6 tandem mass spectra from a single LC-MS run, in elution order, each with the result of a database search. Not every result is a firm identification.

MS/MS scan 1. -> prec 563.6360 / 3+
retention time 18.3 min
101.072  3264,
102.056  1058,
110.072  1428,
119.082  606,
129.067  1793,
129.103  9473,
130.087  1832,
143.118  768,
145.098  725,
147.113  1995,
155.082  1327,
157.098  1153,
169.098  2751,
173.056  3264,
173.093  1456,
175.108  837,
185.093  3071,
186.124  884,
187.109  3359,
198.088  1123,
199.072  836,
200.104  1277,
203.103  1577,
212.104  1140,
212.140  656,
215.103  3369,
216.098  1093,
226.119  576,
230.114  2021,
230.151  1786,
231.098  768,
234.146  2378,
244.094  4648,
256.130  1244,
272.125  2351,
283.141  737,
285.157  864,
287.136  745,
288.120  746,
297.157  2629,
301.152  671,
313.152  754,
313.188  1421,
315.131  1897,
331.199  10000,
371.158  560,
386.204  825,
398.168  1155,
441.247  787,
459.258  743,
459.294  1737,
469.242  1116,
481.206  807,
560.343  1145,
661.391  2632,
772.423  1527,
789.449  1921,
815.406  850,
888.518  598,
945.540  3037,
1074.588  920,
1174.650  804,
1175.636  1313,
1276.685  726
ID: VN[+0.9840]GAATTQGVQTTKPSK
Match confidence: 98%
Interpreted peaks: y1 147.113 | y2 234.146 | y3 331.199 | y4 459.294 | y4^2+ 230.151 | y5 560.343 | y6 661.391 | y7 789.449 | y8 888.518 | y9 945.540 | y11 1174.650 | b2 215.103 | b3 272.125 | y1-H2O 129.103 | y1-NH3 130.087 | y3-H2O 313.188 | y3-H2O^2+ 157.098 | y7-NH3 772.423 | a2 187.109 | internal-GAA 200.104 | internal-N[+0.9840]GA 244.094 | internal-QGV 285.157 | internal-TQG 287.136 | internal-GAAT 301.152 | internal-N[+0.9840]GAA 315.131 | internal-TQGV 386.204 | internal-QTTK 459.258 | immonium Q 101.072

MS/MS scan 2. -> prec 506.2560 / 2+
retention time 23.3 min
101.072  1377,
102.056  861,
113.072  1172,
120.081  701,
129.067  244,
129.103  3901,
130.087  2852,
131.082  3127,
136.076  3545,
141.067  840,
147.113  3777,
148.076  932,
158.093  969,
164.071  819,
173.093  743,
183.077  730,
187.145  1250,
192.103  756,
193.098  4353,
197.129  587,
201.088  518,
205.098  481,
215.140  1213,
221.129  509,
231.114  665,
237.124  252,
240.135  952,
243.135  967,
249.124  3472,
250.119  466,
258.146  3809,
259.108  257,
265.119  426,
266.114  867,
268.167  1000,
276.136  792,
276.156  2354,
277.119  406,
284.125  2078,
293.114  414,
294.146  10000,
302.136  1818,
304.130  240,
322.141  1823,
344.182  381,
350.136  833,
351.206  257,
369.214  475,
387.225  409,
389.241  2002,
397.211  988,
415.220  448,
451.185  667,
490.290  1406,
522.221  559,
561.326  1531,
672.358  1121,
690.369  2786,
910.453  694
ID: [+57.0215]-TYEATLEK
Match confidence: 75%
Alternatives: something unlisted (25%)
Interpreted peaks: y1 147.113 | y2 276.156 | y3 389.241 | y4 490.290 | y5 561.326 | y6 690.369 | b2 322.141 | b3 451.185 | b4 522.221 | y1-H2O 129.103 | y1-NH3 130.087 | y2-H2O 258.146 | y6-H2O 672.358 | b2-H2O 304.130 | a1 131.082 | a2 294.146 | internal-AT 173.093 | internal-EA-H2O 183.077 | internal-TL-CO 187.145 | internal-TL-H2O 197.129 | internal-EA 201.088 | internal-TL 215.140 | internal-LE 243.135 | internal-YE-CO 265.119 | internal-EAT-H2O 284.125 | internal-YE 293.114 | internal-EAT 302.136 | internal-TLE 344.182 | internal-EATL 415.220 | immonium E 102.056 | immonium Y 136.076

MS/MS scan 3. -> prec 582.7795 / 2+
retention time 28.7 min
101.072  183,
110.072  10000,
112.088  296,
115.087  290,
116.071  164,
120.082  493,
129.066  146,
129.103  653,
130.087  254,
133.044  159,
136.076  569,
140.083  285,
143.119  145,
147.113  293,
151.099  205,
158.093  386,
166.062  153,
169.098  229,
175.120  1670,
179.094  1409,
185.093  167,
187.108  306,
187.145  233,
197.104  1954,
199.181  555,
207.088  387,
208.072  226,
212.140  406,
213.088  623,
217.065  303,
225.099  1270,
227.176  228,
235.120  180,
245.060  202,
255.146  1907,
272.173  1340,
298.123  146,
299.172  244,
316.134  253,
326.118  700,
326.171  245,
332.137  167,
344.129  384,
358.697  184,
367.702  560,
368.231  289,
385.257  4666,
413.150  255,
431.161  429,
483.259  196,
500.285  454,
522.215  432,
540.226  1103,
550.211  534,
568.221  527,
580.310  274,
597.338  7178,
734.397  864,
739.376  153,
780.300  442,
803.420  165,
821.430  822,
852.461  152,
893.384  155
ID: C[+39.9949]TVSHPDLPR
Match confidence: 75%
Alternatives: something unlisted (25%)
Interpreted peaks: y1 175.120 | y2 272.173 | y3 385.257 | y4 500.285 | y5 597.338 | y5^2+ 299.172 | y6 734.397 | y6^2+ 367.702 | y7 821.430 | b2 245.060 | b3 344.129 | b4 431.161 | b5 568.221 | b7 780.300 | b8 893.384 | y1-NH3 158.093 | y2-NH3 255.146 | y3-NH3 368.231 | y4-NH3 483.259 | y5-NH3 580.310 | y6-H2O^2+ 358.697 | y7-H2O 803.420 | b3-H2O 326.118 | b4-H2O 413.150 | b5-H2O 550.211 | a2 217.065 | a3 316.134 | a5 540.226 | internal-VS-H2O 169.098 | internal-PD-CO 185.093 | internal-VS 187.108 | internal-SH-CO 197.104 | internal-SH-H2O 207.088 | internal-PD 213.088 | internal-SH 225.099 | internal-HP 235.120 | internal-PDL 326.171 | immonium H 110.072 | immonium R-NH3 112.088

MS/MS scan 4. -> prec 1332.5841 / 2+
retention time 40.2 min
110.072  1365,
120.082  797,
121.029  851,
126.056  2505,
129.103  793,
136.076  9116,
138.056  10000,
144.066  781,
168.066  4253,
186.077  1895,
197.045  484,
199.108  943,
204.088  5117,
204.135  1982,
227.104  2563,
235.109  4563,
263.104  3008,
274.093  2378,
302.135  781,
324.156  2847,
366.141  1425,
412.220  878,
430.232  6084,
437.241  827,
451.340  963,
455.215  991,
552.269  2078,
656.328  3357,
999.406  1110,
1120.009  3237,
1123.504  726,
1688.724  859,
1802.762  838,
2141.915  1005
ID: DFYPPEIDVEWQSNEHPEPEGK and a sodium ion in place of a proton (+21.982 Da), position not fixed by the fragments
Match confidence: 40%
Alternatives: something unlisted (60%)
Interpreted peaks: y2 204.135 | y4 430.232 | y6 656.328 | y10 1123.504 | y15 1802.762 | y19^2+ 1120.009 | b2 263.104 | b8 999.406 | y1-H2O 129.103 | y4-H2O 412.220 | a2 235.109 | internal-PE-CO 199.108 | internal-PE 227.104 | internal-PPE 324.156 | internal-PPEI 437.241 | immonium H 110.072 | immonium F 120.082 | immonium Y 136.076

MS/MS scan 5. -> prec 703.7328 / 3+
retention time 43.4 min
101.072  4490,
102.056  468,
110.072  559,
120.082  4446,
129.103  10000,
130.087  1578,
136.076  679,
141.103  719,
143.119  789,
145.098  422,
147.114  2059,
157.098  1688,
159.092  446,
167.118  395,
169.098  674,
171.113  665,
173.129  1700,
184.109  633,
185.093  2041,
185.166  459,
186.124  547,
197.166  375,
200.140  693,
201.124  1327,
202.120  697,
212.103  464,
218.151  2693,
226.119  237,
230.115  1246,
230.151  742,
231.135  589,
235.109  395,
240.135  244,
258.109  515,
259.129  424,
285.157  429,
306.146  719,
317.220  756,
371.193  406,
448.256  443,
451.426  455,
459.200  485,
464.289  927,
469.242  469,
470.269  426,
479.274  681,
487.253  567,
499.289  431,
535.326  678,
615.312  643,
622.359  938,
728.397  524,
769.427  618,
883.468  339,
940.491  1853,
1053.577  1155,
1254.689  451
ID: [+57.0215]-ATKEQLKTVLGNFSAFVAK
Match confidence: 75%
Alternatives: something unlisted (25%)
Interpreted peaks: y1 147.114 | y2 218.151 | y3 317.220 | y4 464.289 | y5 535.326 | y6 622.359 | y7 769.427 | y8 883.468 | y9 940.491 | y10 1053.577 | b2 230.115 | b4 487.253 | b5 615.312 | b6 728.397 | b8^2+ 479.274 | y1-H2O 129.103 | y1-NH3 130.087 | y2-H2O 200.140 | y2-NH3 201.124 | b2-H2O 212.103 | b4-H2O 469.242 | b8-H2O^2+ 470.269 | a1 101.072 | a2 202.120 | internal-LG-CO 143.119 | internal-LG 171.113 | internal-TK 230.151 | internal-FS 235.109 | internal-EQ 258.109 | internal-LGN 285.157 | internal-FSA 306.146 | internal-EQL 371.193 | internal-KEQL 499.289 | immonium E 102.056 | immonium F 120.082

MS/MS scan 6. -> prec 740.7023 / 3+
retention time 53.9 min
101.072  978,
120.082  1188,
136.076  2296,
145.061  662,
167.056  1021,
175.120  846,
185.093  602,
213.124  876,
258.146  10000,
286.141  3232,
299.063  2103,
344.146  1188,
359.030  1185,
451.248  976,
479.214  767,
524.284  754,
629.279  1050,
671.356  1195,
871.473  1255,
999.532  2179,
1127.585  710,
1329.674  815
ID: GDILDDYVTTQGASLFTFTR
Match confidence: 90%
Interpreted peaks: y1 175.120 | y4 524.284 | y5 671.356 | y7 871.473 | y9 999.532 | y10 1127.585 | y12 1329.674 | b3 286.141 | b6 629.279 | a2 145.061 | a3 258.146 | internal-LDD 344.146 | internal-DYVT 479.214 | immonium Q 101.072 | immonium F 120.082 | immonium Y 136.076

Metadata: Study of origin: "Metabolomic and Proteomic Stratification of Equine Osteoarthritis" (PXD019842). Species of origin: Equus caballus. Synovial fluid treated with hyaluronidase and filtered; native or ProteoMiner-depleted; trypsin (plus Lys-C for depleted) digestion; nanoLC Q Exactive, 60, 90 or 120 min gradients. Experimental condition: material: synovial fluid; extract: native (no depletion). Proteins were proteolysed with trypsin. Spectra from Q Exactive.